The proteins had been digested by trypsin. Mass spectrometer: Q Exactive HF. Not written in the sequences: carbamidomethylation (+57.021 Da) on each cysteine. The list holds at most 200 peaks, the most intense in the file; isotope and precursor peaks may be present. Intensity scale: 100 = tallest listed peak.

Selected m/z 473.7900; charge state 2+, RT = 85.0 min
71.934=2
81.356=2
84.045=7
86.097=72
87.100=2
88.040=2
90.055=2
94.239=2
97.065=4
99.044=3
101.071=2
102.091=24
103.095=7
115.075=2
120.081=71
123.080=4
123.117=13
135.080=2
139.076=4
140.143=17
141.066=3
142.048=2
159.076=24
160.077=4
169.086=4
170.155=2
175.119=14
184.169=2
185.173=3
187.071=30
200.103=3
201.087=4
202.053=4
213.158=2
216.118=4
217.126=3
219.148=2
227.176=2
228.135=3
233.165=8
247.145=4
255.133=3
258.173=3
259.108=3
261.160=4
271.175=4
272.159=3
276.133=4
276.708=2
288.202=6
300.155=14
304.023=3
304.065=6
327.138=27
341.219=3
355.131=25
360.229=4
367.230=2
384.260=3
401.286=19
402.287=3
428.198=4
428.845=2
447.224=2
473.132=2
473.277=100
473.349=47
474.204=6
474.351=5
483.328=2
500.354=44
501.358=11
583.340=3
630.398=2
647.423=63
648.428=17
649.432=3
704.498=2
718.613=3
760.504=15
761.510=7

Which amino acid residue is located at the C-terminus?
Arginine [R].

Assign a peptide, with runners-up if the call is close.
1. DALFVLLR (99%)

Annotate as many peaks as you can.
86.10 = Imm-L/I | 87.10 = Imm-L/I 13C | 88.04 = a1 | 120.08 = Imm-F | 159.08 = a2 | 175.12 = y1 | 187.07 = b2 | 213.16 = int(VL) | 219.15 = int(FV-CO) | 227.18 = int(LL) | 233.17 = int(LF-CO) | 247.15 = int(FV) | 261.16 = int(LF) | 271.18 = y2-NH3 | 272.16 = a3 | 288.20 = y2 | 300.16 = b3 | 360.23 = int(LFV) | 384.26 = y3-NH3 | 401.29 = y3 | 402.29 = y3 13C | 447.22 = b4 | 483.33 = y4-NH3 | 500.35 = y4 | 501.36 = y4 13C | 630.40 = y5-NH3 | 647.42 = y5 | 648.43 = y5 13C | 649.43 = y5 13C2 | 760.50 = y6 | 761.51 = y6 13C